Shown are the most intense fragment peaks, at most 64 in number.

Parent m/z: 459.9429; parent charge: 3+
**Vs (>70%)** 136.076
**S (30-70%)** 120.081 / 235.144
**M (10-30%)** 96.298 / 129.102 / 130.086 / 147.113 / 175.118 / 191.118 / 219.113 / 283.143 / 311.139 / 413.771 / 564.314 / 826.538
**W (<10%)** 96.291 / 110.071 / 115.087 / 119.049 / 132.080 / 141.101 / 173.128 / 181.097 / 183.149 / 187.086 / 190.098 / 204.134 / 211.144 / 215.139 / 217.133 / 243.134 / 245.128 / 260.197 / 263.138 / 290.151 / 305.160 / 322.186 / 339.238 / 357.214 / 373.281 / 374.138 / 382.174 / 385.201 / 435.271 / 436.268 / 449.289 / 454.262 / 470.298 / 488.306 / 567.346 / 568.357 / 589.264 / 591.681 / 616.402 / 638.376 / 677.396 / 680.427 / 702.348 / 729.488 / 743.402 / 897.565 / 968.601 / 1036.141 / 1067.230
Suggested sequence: VYFAAPLKDILK - confident, 99%
Elemental formula: C68H108N14O16 | Calculated mass: 1376.8068 Da | Precursor mass error: +0.1 ppm | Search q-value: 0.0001 | Measured neutral mass: 1376.807 Da | Order taken from the database: V1-Y2
Explained peaks: 147.11 y1; 260.20 y2; 373.28 y3; 488.31 y4; 616.40 y5; 729.49 y6; 826.54 y7; 413.77 y7 2+; 897.57 y8; 449.29 y8 2+; 968.60 y9; 263.14 b2; 129.10 y1-H2O; 130.09 y1-NH3; 470.30 y4-H2O; 245.13 b2-H2O; 235.14 a2; 454.26 p-NH3 3+; 183.15 internal-PL-CO; 191.12 internal-FA-CO; 211.14 internal-PL; 219.11 internal-FA; 283.14 internal-YF-CO; 290.15 internal-FAA; 311.14 internal-YF; 339.24 internal-PLK; 357.21 internal-LKD; 382.17 internal-YFA; 567.35 internal-PLKDI; 120.08 imm F; 136.08 imm Y

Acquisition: This sample is of Escherichia coli origin. Protease used: trypsin. Instrument used: Q Exactive. Fragmentation used: HCD.